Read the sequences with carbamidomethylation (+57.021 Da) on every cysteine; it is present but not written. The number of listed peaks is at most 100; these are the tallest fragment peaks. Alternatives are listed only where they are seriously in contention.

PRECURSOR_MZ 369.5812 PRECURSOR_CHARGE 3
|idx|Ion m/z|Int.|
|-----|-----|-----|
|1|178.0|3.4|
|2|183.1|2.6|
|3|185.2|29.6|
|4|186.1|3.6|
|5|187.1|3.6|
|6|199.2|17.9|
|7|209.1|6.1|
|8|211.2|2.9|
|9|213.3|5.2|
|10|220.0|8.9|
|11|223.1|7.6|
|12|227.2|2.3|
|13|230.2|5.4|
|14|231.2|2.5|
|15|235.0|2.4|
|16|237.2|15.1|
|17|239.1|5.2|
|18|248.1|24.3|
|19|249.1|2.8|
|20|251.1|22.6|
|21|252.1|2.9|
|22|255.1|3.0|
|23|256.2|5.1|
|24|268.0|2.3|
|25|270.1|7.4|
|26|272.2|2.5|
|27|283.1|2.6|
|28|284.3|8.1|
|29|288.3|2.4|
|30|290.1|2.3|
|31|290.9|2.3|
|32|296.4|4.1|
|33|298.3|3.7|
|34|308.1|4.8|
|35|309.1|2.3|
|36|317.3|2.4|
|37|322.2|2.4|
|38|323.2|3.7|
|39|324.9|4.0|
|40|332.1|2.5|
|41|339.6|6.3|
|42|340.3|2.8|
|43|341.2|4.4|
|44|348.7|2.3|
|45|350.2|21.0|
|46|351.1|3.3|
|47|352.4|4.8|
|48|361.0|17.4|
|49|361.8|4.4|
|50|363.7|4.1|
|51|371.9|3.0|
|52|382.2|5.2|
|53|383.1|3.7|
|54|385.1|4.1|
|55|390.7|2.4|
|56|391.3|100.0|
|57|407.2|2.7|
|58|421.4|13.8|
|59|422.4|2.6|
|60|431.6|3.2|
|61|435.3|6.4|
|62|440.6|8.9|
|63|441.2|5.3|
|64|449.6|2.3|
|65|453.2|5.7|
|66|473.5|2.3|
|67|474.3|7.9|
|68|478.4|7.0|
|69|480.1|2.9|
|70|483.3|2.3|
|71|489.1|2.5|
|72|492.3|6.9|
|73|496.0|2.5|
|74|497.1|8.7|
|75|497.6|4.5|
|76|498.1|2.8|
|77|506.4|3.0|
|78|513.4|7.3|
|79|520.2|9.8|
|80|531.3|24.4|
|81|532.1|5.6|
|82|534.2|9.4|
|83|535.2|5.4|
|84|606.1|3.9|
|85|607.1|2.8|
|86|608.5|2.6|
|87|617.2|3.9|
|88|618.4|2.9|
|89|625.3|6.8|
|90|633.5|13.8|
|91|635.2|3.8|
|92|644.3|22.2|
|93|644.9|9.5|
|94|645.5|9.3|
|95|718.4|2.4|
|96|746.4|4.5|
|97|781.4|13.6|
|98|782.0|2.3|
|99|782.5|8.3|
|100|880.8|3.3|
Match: ILVHLGLLTK, 0.99
Calculated mass: 1105.7223 Da | Explained intensity: 40% | Backbone bonds with an ion: 8 of 9 | Protein match: Alpha-1,6-mannosylglycoprotein 6-beta-N-acetylglucosaminyltransferase A (Mgat5, Q8R4G6) | Location: 269-278 | Species: Mus musculus | Order not fixed by the main ion series: T9-K10
Peak labels:
199.2,a2
227.2,b2
248.1,y2
361.0,y3
391.3,y7^2
421.4,b8-H2O^2
440.6,y8^2
474.3,y4
497.1,y9^2
531.3,y5
532.1,y5 13C
633.5,b6
644.3,y6
746.4,b7
781.4,y7

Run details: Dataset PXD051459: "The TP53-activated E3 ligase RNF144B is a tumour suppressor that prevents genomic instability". The sample was sourced from Mus musculus. The sample: material: oncogene-expressing (E1A, HRas G12V) mouse embryonic fibroblasts; genotype: Rnf144b knockdown (shRNA); medium: DMEM with 10% FBS. Protease for the digest: trypsin. Mass spectrometer: Orbitrap Eclipse. Fragmentation method: HCD. Fragment m/z values are accurate only to about 0.5.